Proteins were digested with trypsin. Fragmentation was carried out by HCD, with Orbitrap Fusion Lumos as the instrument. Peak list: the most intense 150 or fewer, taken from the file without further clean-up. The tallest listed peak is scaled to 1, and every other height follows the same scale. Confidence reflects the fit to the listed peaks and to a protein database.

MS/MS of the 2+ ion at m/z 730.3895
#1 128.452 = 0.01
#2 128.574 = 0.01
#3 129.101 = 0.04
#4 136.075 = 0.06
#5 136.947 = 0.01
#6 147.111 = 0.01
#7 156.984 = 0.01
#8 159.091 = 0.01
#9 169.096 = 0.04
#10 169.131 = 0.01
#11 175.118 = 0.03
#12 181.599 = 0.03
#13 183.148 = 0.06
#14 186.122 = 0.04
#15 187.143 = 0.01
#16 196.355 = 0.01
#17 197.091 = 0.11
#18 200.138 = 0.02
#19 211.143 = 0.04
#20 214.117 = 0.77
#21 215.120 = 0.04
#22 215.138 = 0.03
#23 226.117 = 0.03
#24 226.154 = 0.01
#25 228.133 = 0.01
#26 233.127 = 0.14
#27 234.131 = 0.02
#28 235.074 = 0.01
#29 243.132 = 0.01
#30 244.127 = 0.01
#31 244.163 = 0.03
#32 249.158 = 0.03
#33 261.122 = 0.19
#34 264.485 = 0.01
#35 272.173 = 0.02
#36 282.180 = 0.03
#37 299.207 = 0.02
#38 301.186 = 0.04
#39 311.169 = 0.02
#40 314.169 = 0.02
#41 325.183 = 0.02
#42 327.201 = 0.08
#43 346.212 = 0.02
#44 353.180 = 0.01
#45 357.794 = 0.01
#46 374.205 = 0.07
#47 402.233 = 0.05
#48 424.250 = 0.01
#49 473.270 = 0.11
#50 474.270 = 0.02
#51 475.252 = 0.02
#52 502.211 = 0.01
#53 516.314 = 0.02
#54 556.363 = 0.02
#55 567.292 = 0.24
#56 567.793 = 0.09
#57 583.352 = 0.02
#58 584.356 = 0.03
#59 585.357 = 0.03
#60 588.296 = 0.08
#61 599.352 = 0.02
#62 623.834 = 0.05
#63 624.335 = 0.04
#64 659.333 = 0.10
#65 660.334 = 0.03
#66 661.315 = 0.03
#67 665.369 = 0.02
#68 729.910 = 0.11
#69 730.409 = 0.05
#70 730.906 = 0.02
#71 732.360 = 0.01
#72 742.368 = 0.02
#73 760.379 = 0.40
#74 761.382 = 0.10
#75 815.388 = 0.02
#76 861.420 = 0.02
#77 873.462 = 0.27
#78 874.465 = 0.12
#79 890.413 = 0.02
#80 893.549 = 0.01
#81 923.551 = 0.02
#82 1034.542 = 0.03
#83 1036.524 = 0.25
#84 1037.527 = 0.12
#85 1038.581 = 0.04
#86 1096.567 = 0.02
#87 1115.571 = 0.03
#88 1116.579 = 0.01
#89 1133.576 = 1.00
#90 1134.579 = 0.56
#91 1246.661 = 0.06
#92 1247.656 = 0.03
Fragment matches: 129.101 y1-H2O, 136.075 immonium Y, 147.111 y1, 183.148 int. LP-CO, 186.122 a2, 187.143 int. IT-CO, 197.091 b2-NH3, 200.138 int. NL-CO, 211.143 int. LP, 214.117 b2, 215.120 b2 M+1, 215.138 int. IT, 226.154 y2-H2O, 228.133 int. NL, 233.127 int. PY-CO, 234.131 int. PY-CO M+1, 244.163 y2, 261.122 int. PY, 299.207 a3, 301.186 y3, 325.183 int. NLP, 327.201 b3, 374.205 int. LPY, 402.233 y4, 424.250 b4, 473.270 y5, 474.270 y5 M+1, 475.252 int. PYIT, 567.292 y11^2+, 567.793 y11^2+ M+1, 588.296 y6, 623.834 y12^2+, 624.335 y12^2+ M+1, 659.333 y7, 660.334 y7 M+1, 661.315 int. PYITAD, 742.368 y8-H2O, 760.379 y8, 761.382 y8 M+1, 873.462 y9, 874.465 y9 M+1, 1036.524 y10, 1037.527 y10 M+1, 1115.571 y11-H2O, 1116.579 y11-H2O M+1, 1133.576 y11, 1134.579 y11 M+1, 1246.661 y12, 1247.656 y12 M+1
Sequence: VNLPYITADATGPK
Assignment confidence: 0.99
Runners-up: none
Modified residues: none; Chemical formula: C66H106N16O21; Theoretical neutral mass: 1458.7718 Da; Intensity explained: 86%; Observed mass: 1458.764 Da; Specificity: one end was not made by the enzyme; Residues the ladder does not order: V1-N2